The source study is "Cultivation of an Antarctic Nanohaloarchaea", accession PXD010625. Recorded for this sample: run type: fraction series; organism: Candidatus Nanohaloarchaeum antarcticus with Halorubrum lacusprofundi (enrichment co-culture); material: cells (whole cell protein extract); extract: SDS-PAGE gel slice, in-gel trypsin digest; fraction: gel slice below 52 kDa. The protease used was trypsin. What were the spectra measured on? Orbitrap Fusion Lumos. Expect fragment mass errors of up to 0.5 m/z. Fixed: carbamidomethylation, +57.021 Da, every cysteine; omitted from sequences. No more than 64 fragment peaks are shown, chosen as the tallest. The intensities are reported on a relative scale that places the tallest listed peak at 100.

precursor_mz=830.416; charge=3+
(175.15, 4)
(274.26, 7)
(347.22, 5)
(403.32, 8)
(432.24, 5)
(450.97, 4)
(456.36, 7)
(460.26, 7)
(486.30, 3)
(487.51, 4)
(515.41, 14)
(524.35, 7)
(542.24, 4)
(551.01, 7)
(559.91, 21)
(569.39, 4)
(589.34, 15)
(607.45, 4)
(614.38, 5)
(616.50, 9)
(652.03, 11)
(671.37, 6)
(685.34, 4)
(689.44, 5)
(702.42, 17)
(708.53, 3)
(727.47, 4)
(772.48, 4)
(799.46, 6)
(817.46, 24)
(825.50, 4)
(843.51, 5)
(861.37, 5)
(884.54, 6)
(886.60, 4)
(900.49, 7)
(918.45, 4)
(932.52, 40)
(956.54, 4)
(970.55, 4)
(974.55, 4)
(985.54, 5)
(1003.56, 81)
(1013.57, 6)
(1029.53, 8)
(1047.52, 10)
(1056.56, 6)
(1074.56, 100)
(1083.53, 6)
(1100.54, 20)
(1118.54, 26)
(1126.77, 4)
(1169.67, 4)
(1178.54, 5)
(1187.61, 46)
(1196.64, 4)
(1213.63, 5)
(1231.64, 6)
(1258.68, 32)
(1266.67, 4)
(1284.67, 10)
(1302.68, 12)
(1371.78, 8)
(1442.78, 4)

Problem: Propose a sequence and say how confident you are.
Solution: MTNLGTAGATEALAIAADDLWEVR [confident, 99%]

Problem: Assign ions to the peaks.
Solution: 1074.56 = y9 | 1003.56 = y8 | 1187.61 = y10 | 932.52 = y7 | 1258.68 = y11 | 1118.54 = b12 | 817.46 = y6 or b9 | 559.91 = b12²⁺ | 1100.54 = b12-H2O | 702.42 = y5 | 589.34 = y4 | 1302.68 = b14 | 652.03 = b14²⁺ | 1284.67 = b14-H2O | 1047.52 = b11 | 616.50 = b13²⁺ | 1371.78 = y12 | 403.32 = y3 | 1029.53 = b11-H2O | 460.26 = b4 | 274.26 = y2 | 900.49 = b10-H2O | 671.37 = b7-H2O | 1231.64 = b13 | 1056.56 = y9-H2O | 347.22 = b3 | 1213.63 = b13-H2O | 985.54 = y8-H2O | 432.24 = a4 | 689.44 = b7 | 1442.78 = y13 | 918.45 = b10 | 175.15 = y1 | 607.45 = b13-H2O²⁺ | 1169.67 = y10-H2O | 708.53 = b15²⁺

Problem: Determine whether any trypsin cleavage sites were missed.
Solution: Count: 0.

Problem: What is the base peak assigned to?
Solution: m/z 1074.56 represents y9, namely the last 9 residues (AADDLWEVR), charge 1+.